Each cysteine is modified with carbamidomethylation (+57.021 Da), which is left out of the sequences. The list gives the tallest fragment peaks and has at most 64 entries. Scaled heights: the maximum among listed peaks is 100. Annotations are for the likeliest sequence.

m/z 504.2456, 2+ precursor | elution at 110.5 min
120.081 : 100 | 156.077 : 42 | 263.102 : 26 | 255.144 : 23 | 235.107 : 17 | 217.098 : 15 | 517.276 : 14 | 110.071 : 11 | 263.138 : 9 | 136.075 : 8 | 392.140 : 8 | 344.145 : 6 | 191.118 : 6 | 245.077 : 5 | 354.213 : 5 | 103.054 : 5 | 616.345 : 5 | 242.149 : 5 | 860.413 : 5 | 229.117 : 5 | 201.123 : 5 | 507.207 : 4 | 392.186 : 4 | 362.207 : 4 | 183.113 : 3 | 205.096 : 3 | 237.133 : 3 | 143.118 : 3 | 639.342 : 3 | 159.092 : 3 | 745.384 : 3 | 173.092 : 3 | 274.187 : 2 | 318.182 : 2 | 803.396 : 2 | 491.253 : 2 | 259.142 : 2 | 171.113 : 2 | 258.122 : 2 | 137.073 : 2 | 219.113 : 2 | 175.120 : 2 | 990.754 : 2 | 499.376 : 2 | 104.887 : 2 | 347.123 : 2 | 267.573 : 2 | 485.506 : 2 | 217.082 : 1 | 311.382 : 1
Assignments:
156.077,y1 +H
255.144,y2 +V
354.213,y3 +V
517.276,y4 +Y
259.142,y4^2
616.345,y5 +V
745.384,y6 +E
860.413,y7 +D
263.102,b2 +FD
237.133,y2-18
235.107,a2
201.123,internal-EV-28
217.082,internal-DE-28
229.117,internal-EV
245.077,internal-DE
263.138,internal-VY
344.145,internal-DEV
362.207,internal-VYV
491.253,internal-EVYV
507.207,internal-DEVY
110.071,Imm-H
120.081,Imm-F
136.075,Imm-Y
Putative peptide: FDEVYVVH
Estimated probability: 99%
Could also be: none
Elemental formula: C48H66N10O14; Calculated mass: 1006.4760 Da; Error: +0.6 ppm; Backbone bonds with an ion: 7 of 7; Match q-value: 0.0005; Source protein: GST C-terminal domain-containing protein (LOC112291309, A0A7I4ASA6); Taxon: Physcomitrium patens; Cleavage: one end was not made by the enzyme; Order taken from the database: none

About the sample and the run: The sample originates from Physcomitrium patens. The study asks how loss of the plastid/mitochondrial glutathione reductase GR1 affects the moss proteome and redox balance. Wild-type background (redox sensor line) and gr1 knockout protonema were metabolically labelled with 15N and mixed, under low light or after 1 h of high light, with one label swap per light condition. The sample: material: protonema; treatment: high light; time: 1 h; mixed genotypes: wild type background (plastid roGFP2 sensor line) and gr1 knockout. Enzyme used for proteolysis: trypsin. Data were collected with HCD fragmentation on Q Exactive.